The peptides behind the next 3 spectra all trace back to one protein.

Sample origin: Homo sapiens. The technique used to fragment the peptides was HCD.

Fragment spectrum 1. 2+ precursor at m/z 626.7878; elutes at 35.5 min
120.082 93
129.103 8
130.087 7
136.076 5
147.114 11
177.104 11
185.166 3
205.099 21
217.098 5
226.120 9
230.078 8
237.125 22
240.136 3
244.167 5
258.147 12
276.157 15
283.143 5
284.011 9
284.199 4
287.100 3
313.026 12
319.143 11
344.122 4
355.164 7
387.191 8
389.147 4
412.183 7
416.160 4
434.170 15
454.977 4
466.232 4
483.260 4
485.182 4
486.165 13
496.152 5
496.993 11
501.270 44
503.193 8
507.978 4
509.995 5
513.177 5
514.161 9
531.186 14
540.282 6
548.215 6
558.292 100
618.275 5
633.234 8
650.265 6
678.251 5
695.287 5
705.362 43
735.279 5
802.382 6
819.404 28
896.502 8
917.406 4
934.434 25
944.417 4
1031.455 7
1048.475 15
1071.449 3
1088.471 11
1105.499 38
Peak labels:
y1 +K: 147.114
y2 +E: 276.157
y4 +PQ: 501.270
y5 +G: 558.292
y6 +F: 705.362
y7 +N: 819.404
y8 +D: 934.434
y9 +N: 1048.475
y10 +G: 1105.499
b2 +FG: 205.099
b3 +N: 319.143
b4 +D: 434.170
b5 +N: 548.215
b6 +F: 695.287
y1-H2O: 129.103
y1-NH3: 130.087
y2-H2O: 258.147
y3-NH3: 387.191
y4-H2O: 483.260
y5-H2O: 540.282
y7-NH3: 802.382
y8-NH3: 917.406
y9-NH3: 1031.455
y10-NH3: 1088.471
b4-H2O: 416.160
b5-NH3: 531.186
b6-NH3: 678.251
b7-NH3: 735.279
a2: 177.104
parent-NH3^2: 618.275
PQ internal: 226.120
ND internal: 230.078
GPQ internal: 283.143
GND internal: 287.100
NDN internal: 344.122
PQE internal: 355.164
GPQE internal: 412.183
Imm-F: 120.082
Hits: {"FGNDNFGPQEK": 0.99}

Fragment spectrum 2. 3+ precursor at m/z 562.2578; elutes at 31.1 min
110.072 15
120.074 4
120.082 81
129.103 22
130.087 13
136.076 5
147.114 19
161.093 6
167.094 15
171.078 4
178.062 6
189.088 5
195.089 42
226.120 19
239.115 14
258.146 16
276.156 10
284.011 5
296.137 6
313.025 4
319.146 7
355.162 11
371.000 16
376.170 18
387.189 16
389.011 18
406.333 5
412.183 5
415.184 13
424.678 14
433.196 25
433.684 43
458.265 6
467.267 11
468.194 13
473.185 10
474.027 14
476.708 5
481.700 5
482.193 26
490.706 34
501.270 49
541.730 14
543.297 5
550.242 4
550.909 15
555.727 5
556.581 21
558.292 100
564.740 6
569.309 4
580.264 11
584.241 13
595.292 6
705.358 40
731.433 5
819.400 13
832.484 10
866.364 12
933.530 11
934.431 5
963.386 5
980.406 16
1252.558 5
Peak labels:
y1 +K: 147.114
y2 +E: 276.156
y4 +PQ: 501.270
y5 +G: 558.292
y6 +F: 705.358
y7 +N: 819.400
y8 +D: 934.431
y11 +FGN: 1252.558
b2 +GH: 195.089
b3 +T: 296.137
b4 +H: 433.196
b5 +F: 580.264
b6^2 +G: 319.146
b7^2 +N: 376.170
b8 +D: 866.364
b8^2: 433.684
b9 +N: 980.406
b9^2: 490.706
y1-H2O: 129.103
y1-NH3: 130.087
y2-H2O: 258.146
y3-NH3: 387.189
b4-H2O: 415.184
b8-H2O^2: 424.678
b9-NH3: 963.386
b9-H2O^2: 481.700
b9-NH3^2: 482.193
b10-NH3^2: 555.727
b11-NH3^2: 584.241
a2: 167.094
parent-NH3^3: 556.581
PQ internal: 226.120
HT internal: 239.115
PQE internal: 355.162
GPQE internal: 412.183
Imm-H: 110.072
Imm-F: 120.082
Hits: {"GHTHFGNDNFGPQEK": 0.99}

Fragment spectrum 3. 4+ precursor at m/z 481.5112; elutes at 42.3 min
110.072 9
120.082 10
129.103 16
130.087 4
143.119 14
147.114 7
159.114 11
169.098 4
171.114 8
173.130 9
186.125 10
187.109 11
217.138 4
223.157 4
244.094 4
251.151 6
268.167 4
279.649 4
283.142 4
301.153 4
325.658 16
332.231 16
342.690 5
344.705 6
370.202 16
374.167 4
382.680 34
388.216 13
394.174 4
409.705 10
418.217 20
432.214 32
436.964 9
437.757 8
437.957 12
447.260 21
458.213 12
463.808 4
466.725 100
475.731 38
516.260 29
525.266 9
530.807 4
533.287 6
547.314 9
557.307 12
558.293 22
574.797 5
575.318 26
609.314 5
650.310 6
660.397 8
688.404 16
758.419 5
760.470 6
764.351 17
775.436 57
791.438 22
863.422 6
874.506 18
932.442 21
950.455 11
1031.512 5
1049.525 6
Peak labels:
y1 +K: 147.114
y3 +GK: 332.231
y4 +D: 447.260
y5 +Q: 575.318
y6 +L: 688.404
y6^2: 344.705
y7 +S: 775.436
y8 +V: 874.506
y8^2: 437.757
y10^2 +SV: 530.807
y15^3: 558.293
b2 +HI: 251.151
b5 +HFD: 650.310
b5^2: 325.658
b6 +N: 764.351
b6^2: 382.680
b7 +V: 863.422
b7^2: 432.214
b8 +S: 950.455
b8^2: 475.731
b9 +V: 1049.525
b9^2: 525.266
b10^2 +V: 574.797
y1-H2O: 129.103
y1-NH3: 130.087
y5-H2O: 557.307
y5-NH3^2: 279.649
b3-H2O: 370.202
b6-NH3^2: 374.167
b8-H2O: 932.442
b8-H2O^2: 466.725
b9-H2O: 1031.512
b9-H2O^2: 516.260
b11-H2O^2: 609.314
a2: 223.157
VS-CO internal: 159.114
VS-H2O internal: 169.098
GK internal: 186.125
VS internal: 187.109
QD internal: 244.094
NVS-H2O internal: 283.142
NVS internal: 301.153
Imm-H: 110.072
Imm-F: 120.082
Hits: {"HIHFDNVSVVSLQDGKK": 0.99}

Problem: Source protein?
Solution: Metal cation symporter ZIP8 (SLC39A8, Q9C0K1).

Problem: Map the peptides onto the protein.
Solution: GHTHFGNDNFGPQEK (227-241), FGNDNFGPQEK (231-241), HIHFDNVSVVSLQDGKK (268-284).

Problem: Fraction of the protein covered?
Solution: They cover 7% of the protein, 32 of its 460 residues.